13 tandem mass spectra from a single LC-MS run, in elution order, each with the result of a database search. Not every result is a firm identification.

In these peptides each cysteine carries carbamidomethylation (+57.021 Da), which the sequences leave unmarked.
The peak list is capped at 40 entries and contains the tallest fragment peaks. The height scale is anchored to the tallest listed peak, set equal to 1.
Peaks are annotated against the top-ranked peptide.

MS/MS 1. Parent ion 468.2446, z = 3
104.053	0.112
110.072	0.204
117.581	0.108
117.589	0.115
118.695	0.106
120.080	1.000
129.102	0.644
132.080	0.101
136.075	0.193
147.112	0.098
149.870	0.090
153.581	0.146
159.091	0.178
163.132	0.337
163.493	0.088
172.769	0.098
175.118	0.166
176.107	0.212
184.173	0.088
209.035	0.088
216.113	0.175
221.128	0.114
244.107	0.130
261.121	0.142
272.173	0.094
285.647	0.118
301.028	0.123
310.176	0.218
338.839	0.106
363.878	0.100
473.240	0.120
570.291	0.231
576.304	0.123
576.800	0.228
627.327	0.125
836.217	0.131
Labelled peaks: 175.118 -> y1, 129.102 -> b2^2+, 104.053 -> Imm-M, 159.091 -> Imm-W
Best candidate: KKIADGPNSMWR - tentative, 50%

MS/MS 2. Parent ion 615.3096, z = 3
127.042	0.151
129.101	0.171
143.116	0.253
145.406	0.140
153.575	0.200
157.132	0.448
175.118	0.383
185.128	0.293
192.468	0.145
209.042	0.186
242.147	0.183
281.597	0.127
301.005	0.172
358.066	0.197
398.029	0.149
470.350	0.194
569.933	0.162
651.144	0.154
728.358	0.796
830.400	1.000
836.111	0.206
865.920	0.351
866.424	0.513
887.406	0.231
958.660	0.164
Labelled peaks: 175.118 -> y1, 830.400 -> y12^2+, 865.920 -> y13^2+, 185.128 -> b2, 157.132 -> a2, 866.424 -> y13^2+ isotope
Best candidate: LADQFM[Oxidation]PVRREFYR - tentative, 55%

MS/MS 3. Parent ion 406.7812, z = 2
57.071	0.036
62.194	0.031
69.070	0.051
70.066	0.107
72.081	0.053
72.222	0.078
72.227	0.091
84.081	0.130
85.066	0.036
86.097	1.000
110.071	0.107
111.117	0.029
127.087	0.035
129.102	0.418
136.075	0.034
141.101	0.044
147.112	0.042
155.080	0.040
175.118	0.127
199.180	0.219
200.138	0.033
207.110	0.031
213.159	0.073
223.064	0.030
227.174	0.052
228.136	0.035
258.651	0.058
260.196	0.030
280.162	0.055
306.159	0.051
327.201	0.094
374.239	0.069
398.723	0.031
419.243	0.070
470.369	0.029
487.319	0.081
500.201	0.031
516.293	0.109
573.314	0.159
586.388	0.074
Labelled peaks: 147.112 -> y1, 260.196 -> y2, 374.239 -> y3, 487.319 -> y4, 586.388 -> y5, 227.174 -> b2, 129.102 -> y1-H2O, 199.180 -> a2, 213.159 -> int. LV, 327.201 -> int. VLN, 72.081 -> Imm-V, 84.081 -> Imm-K-NH3, 86.097 -> Imm-L/I
Best candidate: LLVLNLK - good, 85%

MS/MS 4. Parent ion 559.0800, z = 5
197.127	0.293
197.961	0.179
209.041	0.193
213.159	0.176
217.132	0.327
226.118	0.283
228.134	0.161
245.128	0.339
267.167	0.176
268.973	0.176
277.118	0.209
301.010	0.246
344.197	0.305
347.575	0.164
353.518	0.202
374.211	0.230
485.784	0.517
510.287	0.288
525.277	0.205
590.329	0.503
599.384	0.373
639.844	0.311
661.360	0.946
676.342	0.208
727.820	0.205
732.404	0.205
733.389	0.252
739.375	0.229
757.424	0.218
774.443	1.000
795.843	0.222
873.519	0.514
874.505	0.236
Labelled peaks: 374.211 -> y3, 739.375 -> y6, 795.843 -> y13^2+, 228.134 -> b3, 676.342 -> b7
Best candidate: AVGPHDVLIVISHCGICHSDIHQAR - tentative, 55%

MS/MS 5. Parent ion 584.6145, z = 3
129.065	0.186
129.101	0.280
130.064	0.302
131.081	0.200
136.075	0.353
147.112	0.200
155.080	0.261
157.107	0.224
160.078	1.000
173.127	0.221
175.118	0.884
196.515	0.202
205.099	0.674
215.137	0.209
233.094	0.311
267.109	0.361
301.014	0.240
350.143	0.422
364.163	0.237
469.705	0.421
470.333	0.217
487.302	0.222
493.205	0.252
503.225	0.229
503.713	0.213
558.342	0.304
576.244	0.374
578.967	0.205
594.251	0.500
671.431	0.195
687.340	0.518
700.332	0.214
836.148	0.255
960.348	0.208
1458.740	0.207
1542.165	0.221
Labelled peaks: none
Best candidate: not identified

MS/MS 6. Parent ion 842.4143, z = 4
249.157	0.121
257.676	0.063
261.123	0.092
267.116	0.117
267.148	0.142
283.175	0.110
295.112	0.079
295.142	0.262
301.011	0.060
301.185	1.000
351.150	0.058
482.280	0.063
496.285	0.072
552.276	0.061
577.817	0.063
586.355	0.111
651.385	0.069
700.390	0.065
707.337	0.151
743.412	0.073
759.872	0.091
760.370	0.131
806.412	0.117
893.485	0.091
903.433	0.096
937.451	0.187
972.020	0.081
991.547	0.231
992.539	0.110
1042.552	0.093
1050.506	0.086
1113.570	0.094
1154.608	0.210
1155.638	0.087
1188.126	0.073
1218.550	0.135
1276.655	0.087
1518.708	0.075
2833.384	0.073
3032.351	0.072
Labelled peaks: 301.185 -> y3, 707.337 -> y6, 806.412 -> y7, 937.451 -> y8, 759.872 -> y13^2+, 903.433 -> y16^2+, 651.385 -> b6, 991.547 -> b10, 496.285 -> b10^2+, 1154.608 -> b11, 577.817 -> b11^2+, 283.175 -> y3-H2O, 261.123 -> int. PY, 267.116 -> int. M[Oxidation]F-CO, 295.112 -> int. M[Oxidation]F, 552.276 -> int. PNPSGV, 760.370 -> y13^2+ isotope
Best candidate: LPTKPNPSGVYIM[Oxidation]FEGTPYAHLMVYQDPGK - good, 90%

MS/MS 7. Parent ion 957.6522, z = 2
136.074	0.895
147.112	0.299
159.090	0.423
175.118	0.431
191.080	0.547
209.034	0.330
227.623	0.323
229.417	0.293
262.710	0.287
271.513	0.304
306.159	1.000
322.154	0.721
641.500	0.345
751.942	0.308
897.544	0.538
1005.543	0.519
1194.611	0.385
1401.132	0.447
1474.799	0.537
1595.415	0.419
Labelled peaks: none
Best candidate: no peptide assigned

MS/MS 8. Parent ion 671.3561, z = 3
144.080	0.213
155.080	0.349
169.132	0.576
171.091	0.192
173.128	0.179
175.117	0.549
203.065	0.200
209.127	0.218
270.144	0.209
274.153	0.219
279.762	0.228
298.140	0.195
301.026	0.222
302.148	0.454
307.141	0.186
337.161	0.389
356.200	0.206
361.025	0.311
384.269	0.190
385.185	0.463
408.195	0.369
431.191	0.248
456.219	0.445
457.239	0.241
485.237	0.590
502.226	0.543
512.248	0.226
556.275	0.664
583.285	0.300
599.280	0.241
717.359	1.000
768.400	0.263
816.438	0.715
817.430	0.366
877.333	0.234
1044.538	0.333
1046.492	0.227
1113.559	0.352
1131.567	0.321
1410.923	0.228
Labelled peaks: none
Best candidate: unidentified

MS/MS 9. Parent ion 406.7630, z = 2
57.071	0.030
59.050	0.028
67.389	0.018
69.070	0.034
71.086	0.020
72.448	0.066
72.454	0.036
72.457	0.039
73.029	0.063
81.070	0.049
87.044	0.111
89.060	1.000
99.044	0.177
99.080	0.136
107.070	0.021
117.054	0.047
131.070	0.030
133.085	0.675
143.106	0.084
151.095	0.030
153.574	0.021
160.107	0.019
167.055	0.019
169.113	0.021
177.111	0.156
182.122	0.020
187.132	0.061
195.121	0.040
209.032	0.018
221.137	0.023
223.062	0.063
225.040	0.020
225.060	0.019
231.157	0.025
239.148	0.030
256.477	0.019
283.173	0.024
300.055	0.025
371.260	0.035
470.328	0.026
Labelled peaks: none
Best candidate: unknown

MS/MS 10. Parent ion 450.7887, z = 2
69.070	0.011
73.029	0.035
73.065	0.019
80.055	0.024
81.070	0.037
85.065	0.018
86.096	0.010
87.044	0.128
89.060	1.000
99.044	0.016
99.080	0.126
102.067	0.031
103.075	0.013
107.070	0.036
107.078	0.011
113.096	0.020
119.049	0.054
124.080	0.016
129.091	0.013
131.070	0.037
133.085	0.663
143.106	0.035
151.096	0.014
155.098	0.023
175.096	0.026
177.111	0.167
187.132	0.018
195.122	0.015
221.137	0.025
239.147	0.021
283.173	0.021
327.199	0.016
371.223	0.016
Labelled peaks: 371.223 -> b4
Best candidate: TVVARARK - speculative, 25%

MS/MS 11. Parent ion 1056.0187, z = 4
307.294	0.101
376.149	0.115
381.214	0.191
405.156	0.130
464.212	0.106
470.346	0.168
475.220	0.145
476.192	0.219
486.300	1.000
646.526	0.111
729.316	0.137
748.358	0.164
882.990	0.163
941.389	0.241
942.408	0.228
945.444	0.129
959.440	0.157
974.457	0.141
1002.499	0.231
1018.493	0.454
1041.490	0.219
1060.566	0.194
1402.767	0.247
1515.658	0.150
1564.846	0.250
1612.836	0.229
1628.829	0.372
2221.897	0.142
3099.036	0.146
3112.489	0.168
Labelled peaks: none
Best candidate: no reliable match

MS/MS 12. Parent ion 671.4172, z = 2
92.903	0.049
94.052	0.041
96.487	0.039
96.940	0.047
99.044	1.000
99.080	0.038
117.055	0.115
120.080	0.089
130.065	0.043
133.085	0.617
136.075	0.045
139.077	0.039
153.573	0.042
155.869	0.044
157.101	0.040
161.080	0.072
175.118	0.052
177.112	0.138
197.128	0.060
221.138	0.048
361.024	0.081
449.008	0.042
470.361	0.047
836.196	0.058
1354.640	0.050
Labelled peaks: none
Best candidate: not identified

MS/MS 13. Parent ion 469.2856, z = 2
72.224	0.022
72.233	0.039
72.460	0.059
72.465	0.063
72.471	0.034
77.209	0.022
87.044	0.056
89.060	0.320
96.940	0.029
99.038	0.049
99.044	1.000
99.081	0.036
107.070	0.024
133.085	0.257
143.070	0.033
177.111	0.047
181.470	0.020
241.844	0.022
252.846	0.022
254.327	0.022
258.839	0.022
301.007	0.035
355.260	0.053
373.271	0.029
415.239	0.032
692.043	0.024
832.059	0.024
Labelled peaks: none
Best candidate: no peptide assigned

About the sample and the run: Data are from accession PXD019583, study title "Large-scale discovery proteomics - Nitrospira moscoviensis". The origin of the sample is Nitrospira moscoviensis. Recorded for this sample: run type: fraction series; strain: M-1; genome: NZ_CP011801.1; material: cells; medium: NOB mineral salts medium with nitrite; setting: membrane bioreactor, steady state; extract: soluble protein fraction, high pH reversed-phase fractionated; fraction: high pH fraction 7. The peptides come from proteins digested with trypsin. Data were collected on Q Exactive.